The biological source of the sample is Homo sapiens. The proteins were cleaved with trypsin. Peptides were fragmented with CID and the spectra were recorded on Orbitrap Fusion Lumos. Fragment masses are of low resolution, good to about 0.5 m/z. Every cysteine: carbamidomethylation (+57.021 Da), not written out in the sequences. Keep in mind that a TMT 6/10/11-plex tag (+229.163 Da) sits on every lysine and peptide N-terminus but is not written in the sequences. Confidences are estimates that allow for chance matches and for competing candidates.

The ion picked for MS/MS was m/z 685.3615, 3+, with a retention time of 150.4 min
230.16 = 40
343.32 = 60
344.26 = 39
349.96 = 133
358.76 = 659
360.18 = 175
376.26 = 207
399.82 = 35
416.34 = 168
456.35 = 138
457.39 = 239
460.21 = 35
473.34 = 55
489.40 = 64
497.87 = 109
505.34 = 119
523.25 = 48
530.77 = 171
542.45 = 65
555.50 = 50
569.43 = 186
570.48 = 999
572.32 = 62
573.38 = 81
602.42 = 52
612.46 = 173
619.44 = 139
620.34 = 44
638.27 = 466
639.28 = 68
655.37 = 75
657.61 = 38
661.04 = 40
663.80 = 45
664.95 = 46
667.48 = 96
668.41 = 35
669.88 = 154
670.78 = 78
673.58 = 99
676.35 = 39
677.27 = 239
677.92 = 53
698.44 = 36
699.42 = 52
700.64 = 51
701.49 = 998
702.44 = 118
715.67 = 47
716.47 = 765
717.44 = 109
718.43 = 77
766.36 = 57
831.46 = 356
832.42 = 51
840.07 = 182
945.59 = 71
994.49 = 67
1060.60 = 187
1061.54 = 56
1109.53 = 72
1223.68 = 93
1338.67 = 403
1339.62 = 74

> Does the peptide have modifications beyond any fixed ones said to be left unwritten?
No, there is none to report.

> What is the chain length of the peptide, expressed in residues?
The peptide is 13 residues long.

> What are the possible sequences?
- VMLQPFDYDPNEK: very strong, 99%

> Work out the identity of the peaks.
{"b4": 701.49, "y4": 716.47, "y4++": 358.76, "b9": 1338.67, "y5": 831.46, "y9++": 677.27, "y1": 376.26, "b7": 1060.60, "b12++": 840.07, "b8++": 612.46, "b7++": 530.77, "y5++": 416.34, "b9++": 669.88, "y3": 619.44, "y2": 505.34, "b4 M+1": 702.44, "y4 M+1": 717.44, "y6++": 497.87, "b8": 1223.68, "b3": 573.38, "b9 M+1": 1339.62, "y7": 1109.53, "b6": 945.59, "y6": 994.49, "b11-H2O++": 766.36, "b7 M+1": 1061.54, "b6++": 473.34, "y3-NH3": 602.42, "y4-NH3": 699.42, "y5 M+1": 832.42, "y3 M+1": 620.34, "b9-H2O++": 661.04, "y4-H2O": 698.44, "b2": 460.21}

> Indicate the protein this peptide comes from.
Vesicle-associated membrane protein-associated protein A (VAPA, Q9P0L0), residues 78 to 90 (other genes whose proteins hold it: 1).

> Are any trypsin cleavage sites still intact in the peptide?
Count: 0.

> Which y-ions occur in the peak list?
y1, y2, y3, y4, y5, y6, y7 and y9.